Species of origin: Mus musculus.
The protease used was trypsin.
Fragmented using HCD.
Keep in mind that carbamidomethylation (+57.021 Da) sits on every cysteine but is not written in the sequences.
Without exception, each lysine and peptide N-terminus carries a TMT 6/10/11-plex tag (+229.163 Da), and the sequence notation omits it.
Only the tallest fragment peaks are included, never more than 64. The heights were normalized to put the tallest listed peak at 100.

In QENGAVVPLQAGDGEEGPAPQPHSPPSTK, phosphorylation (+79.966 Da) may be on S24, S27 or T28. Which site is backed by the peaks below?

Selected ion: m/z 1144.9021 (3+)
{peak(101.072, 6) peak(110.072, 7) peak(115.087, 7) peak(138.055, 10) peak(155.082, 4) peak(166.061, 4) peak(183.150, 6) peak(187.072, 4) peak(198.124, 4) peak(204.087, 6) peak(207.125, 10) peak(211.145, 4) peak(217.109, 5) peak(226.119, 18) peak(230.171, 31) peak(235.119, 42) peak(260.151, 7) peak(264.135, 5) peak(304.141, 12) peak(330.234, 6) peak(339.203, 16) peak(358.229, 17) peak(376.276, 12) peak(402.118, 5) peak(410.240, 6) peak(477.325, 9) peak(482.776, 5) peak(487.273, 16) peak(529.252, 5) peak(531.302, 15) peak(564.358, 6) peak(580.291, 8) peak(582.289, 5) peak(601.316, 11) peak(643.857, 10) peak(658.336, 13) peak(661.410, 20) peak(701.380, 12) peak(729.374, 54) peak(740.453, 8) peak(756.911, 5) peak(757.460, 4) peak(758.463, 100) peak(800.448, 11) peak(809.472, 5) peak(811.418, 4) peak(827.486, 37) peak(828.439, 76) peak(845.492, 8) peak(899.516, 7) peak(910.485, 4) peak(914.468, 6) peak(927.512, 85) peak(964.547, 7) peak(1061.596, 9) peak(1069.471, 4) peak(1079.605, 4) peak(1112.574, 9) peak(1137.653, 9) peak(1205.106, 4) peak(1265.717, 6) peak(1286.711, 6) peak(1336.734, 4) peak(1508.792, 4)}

The signal assigned to y3 at 564.358, y4 at 661.410 and y5 at 758.463 is compatible with S24 and not with S27. Take y2 at 477.325, y4 at 661.410 and y5 at 758.463: this evidence fits S24 and not T28. Site assignment: S24 (QENGAVVPLQAGDGEEGPAPQPHS[Phospho]PPSTK).

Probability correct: 0.99
Ion assignments: {"y1": 376.276, "y2": 477.325, "y3": 564.358, "y4": 661.410, "y5": 758.463, "y8(2+)": 580.291, "b1": 358.229, "b2": 487.273, "b3": 601.316, "b4": 658.336, "b5": 729.374, "b6": 828.439, "b7": 927.512, "b9": 1137.653, "b10": 1265.717, "b11": 1336.734, "b13": 1508.792, "y5-H2O": 740.453, "y6-H3PO4": 827.486, "y7-H3PO4": 964.547, "y7-H3PO4(2+)": 482.776, "y8-H3PO4": 1061.596, "y8-H3PO4(2+)": 531.302, "y10-H3PO4": 1286.711, "y10-H3PO4(2+)": 643.857, "b6-NH3": 811.418, "b7-NH3": 910.485, "a1": 330.234, "a5": 701.380, "a6": 800.448, "a7": 899.516, "int. GP": 155.082, "int. PL-CO": 183.150, "int. GE": 187.072, "int. PQ-CO": 198.124, "int. PH-CO": 207.125, "int. PL": 211.145, "int. PQ": 226.119, "int. PH": 235.119, "int. PLQ": 339.203, "int. PHS[Phospho]": 402.118, "int. PLQA": 410.240, "int. PLQAGD": 582.289, "imm Q": 101.072, "imm H": 110.072, "whole tag": 230.171}